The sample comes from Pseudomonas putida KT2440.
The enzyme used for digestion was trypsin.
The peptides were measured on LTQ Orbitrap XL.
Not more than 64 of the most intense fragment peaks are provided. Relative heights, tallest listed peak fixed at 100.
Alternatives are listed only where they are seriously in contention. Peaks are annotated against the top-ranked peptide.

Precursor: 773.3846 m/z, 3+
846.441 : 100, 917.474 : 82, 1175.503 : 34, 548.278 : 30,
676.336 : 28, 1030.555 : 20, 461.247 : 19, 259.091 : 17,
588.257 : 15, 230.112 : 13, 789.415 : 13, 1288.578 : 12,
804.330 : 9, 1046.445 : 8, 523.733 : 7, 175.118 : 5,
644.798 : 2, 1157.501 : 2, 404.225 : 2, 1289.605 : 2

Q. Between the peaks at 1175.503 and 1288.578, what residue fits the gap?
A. The difference is 113.075, which corresponds to leucine or isoleucine (L/I), residue mass 113.084.

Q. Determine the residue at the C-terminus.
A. Arginine, written R.

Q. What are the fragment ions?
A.
y8 846.441
y9 917.474
b10 1175.503
y5 548.278
y6 676.336
y10 1030.555
y4 461.247
int. EE 259.091
b2 230.112
y7 789.415
b11 1288.578
b7 804.330
b9 1046.445
y1 175.118
b10-H2O 1157.501
y3 404.225

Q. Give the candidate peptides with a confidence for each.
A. TQQSTEEIEELIAGLQSGTQR (prob. 0.99)